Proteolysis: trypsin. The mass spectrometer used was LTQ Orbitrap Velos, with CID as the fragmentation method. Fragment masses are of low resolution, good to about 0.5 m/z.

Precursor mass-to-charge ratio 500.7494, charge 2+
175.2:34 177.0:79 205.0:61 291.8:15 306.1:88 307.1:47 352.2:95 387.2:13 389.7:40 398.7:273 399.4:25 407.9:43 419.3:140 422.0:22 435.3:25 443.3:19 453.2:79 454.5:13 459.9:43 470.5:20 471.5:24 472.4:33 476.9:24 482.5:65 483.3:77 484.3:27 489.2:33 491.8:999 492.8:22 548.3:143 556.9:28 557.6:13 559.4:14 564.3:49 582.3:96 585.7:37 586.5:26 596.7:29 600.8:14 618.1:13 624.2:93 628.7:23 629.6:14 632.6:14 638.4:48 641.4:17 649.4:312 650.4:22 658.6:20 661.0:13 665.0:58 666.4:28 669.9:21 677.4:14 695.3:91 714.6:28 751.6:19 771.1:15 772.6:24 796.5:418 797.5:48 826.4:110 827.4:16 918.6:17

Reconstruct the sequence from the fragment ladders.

The precursor, m/z 500.7494 with charge state 2+, has neutral mass 999.484 Da.

y ions in order from the C-terminus, measured from water plus a proton (19.018):
y1 175.2: +156.2 = R
y2 306.1: +130.9 = M
y3 419.3: +113.2 = L/I
y4 548.3: +129.0 = E
y5 649.4: +101.1 = T
y6 796.5: +147.1 = F
Last y ion to MH+: 204.0 = a gap that fits C + T, or F + G, or G + M(+15.99) (order open)

The b ions, taken from the N-terminus, build up from a proton (1.007):
b2 205.0: +204.0 = a gap that fits C + T, or F + G, or G + M(+15.99) (order open)
b3 352.2: +147.2 = F
b4 453.2: +101.0 = T
b5 582.3: +129.1 = E
b6 695.3: +113.0 = L/I
b7 826.4: +131.1 = M
From the final b ion to the whole peptide (MH+ minus water): 156.1 = R

Sequence with mass gaps: (204.0 Da)FTELMR. Read L as L or I.

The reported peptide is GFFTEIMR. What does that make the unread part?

The gap of 204.0 is GF, calculated 204.090.
Whole peptide: calculated 999.485 Da, measured 999.484.

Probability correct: 99%
Fragment assignments:
175.2	y1
306.1	y2
419.3	y3
548.3	y4
649.4	y5
796.5	y6
398.7	y6^2+
472.4	y7^2+
205.0	b2
352.2	b3
453.2	b4
582.3	b5
695.3	b6
826.4	b7
564.3	b5-H2O
177.0	a2
491.8	p-H2O^2+
650.4	y5 13C
797.5	y6 13C
827.4	b7 13C